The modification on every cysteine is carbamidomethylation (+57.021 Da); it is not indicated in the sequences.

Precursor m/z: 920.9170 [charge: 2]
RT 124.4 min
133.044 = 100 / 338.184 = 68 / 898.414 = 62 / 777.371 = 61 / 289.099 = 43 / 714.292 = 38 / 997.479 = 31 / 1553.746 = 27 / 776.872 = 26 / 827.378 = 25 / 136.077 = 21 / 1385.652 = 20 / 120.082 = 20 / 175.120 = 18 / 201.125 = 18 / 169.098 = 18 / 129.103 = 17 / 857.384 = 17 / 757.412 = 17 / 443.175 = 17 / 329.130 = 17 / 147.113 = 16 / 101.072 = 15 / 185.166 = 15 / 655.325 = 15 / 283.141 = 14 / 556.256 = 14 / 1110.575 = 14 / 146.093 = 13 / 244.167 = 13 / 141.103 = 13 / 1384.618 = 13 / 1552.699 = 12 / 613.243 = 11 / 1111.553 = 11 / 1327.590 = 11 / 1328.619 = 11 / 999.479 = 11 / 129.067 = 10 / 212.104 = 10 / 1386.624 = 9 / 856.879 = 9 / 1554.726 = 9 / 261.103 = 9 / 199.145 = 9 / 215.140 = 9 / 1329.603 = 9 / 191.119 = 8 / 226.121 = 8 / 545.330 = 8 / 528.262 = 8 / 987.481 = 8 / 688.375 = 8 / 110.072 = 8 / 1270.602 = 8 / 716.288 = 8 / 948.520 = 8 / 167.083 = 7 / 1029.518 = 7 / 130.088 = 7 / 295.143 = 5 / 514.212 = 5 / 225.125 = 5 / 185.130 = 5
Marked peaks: 133.04 (immonium C(cam)), 338.18 (y2), 898.41 (y7), 289.10 (b3), 714.29 (y5), 997.48 (y8), 776.87 (y14++), 827.38 (y6), 136.08 (immonium Y), 175.12 (y1), 169.10 (int PA), 857.38 (y15++ 13C), 443.18 (int PAGGC), 329.13 (int ACP), 101.07 (a2), 283.14 (int PAGG), 556.26 (int PAGGCL), 1110.58 (y9), 141.10 (int PA-CO), 613.24 (y4), 129.07 (b2), 856.88 (y15++), 261.10 (a3), 215.14 (int LT), 226.12 (int PAG), 1270.60 (y10), 514.21 (b6), 185.13 (int AL)
What it could be:
1. GACPAGGCLVALTCDYR	99%
Chemical formula: C75H121N23O25S3; Calculated monoisotopic mass: 1839.8066 Da; Precursor error: +7.0 ppm; Bonds covered: 12 of 16

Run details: Material from Homo sapiens was analysed. Experimental condition: method: Q Exactive, LC-MS/MS. Fragmented using HCD.